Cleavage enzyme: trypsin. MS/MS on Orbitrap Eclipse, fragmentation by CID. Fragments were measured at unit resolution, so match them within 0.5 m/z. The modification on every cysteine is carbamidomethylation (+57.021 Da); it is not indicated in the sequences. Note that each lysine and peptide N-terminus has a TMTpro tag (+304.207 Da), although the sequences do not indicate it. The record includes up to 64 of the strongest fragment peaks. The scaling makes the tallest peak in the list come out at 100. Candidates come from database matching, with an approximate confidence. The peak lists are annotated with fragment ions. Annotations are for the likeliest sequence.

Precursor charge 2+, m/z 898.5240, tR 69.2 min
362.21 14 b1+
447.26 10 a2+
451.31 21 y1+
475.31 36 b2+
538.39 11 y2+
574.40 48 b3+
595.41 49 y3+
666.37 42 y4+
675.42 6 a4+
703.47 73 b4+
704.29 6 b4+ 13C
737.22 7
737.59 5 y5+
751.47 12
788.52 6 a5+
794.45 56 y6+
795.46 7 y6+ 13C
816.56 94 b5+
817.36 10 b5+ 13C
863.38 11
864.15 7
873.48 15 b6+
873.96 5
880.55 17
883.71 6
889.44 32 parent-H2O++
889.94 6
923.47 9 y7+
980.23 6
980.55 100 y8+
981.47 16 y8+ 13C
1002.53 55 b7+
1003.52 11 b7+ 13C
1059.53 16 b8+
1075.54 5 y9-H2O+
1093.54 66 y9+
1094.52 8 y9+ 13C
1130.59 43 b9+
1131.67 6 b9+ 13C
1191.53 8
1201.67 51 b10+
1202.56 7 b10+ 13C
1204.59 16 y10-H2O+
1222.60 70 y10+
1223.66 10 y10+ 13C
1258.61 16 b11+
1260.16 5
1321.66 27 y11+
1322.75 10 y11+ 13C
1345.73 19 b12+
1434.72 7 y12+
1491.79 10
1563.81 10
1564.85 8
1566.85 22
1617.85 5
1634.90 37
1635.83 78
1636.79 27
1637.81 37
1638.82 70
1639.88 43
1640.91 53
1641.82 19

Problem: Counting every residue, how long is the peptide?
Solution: Peptide length = 13 residues.

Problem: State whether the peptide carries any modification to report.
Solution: No, none.

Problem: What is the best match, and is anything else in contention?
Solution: GLVEIGEGAAGSK (confident, 99%)

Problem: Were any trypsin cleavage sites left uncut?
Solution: None present.

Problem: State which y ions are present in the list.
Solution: y1, y2, y3, y4, y5, y6, y7, y8, y9, y10, y11 and y12.

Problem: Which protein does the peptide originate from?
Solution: Iron-sulfur cluster assembly protein SufB (KY5_1846c, A0A291Q605), residues 367 to 379.

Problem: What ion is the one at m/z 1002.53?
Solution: mz=1002.53; ion=b7+; description=the first 7 residues (GLVEIGE), charge 1+